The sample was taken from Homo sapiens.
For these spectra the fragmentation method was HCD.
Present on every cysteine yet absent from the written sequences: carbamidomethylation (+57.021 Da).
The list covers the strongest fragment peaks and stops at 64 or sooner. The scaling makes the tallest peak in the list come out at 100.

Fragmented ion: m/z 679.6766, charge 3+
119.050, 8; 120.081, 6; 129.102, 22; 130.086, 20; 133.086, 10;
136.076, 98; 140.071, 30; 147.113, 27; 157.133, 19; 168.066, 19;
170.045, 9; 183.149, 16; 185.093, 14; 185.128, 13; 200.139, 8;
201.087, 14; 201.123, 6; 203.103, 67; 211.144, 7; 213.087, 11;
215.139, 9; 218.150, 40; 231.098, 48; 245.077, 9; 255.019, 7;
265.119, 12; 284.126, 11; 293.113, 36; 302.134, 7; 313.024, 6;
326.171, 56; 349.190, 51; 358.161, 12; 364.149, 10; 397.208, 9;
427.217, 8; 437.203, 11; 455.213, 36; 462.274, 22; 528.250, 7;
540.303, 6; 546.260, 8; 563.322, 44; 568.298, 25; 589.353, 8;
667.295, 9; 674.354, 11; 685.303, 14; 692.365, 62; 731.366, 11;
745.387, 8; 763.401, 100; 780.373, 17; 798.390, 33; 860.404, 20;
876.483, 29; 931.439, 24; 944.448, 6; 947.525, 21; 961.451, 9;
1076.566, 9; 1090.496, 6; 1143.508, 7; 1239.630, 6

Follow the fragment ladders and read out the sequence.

The 3+ precursor ion, m/z 679.6766, has neutral mass 2036.008 Da.

Here is the y series, read from the C-terminus and starting from water plus a proton (19.018):
y1 147.113: +128.095 = K
y2 218.150: +71.037 = A
y3 349.190: +131.040 = M
y4 462.274: +113.084 = L/I
y5 563.322: +101.048 = T
y6 692.365: +129.043 = E
y7 763.401: +71.036 = A
y8 876.483: +113.082 = L/I
y9 947.525: +71.042 = A
y10 1076.566: +129.041 = E
y11 1239.630: +163.064 = Y
Last y ion to whole peptide (MH+): 797.39 = an unresolved gap

b ions read from the N-terminal end; the starting point is a proton (1.007):
b2 231.098: +230.091 = tentatively E + T, or M + V, order unknown
b 685.303: +454.205 = an unresolved gap
b 798.390: +113.087 = L/I
b 961.451: +163.061 = Y
b 1090.496: +129.045 = E

What the steps support is <gap 230.091><gap 454.205>LYEALAETLMAK; they leave the rest open. I and L are not distinguished.

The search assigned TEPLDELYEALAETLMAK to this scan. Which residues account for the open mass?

230.091 = TE (calculated 230.090)
454.205 = PLDE (calculated 454.206)
The whole peptide comes to 2036.002 Da, against 2036.008 measured.

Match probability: 0.99
Assigned peaks:
- y1-H2O, 129.10
- y1-NH3, 130.09
- Imm-Y, 136.08
- y1, 147.11
- internal AL-CO, 157.13
- internal PL-CO, 183.15
- internal AL, 185.13
- y2-H2O, 200.14
- internal EA, 201.09
- y2-NH3, 201.12
- a2, 203.10
- internal PL, 211.14
- b2-H2O, 213.09
- internal TL, 215.14
- y2, 218.15
- b2, 231.10
- internal DE, 245.08
- internal YE-CO, 265.12
- internal AET-H2O, 284.13
- internal YE, 293.11
- internal AET, 302.13
- internal PLD, 326.17
- y3, 349.19
- internal LDE, 358.16
- internal YEA, 364.15
- internal EPLD, 455.21
- y4, 462.27
- y5, 563.32
- internal PLDEL, 568.30
- b6-H2O, 667.30
- y6-H2O, 674.35
- b6, 685.30
- y6, 692.37
- internal PLDELY, 731.37
- y7-H2O, 745.39
- y7, 763.40
- b7-H2O, 780.37
- b7, 798.39
- y8, 876.48
- y9, 947.53
- b8, 961.45
- y10, 1076.57
- b9, 1090.50
- y11, 1239.63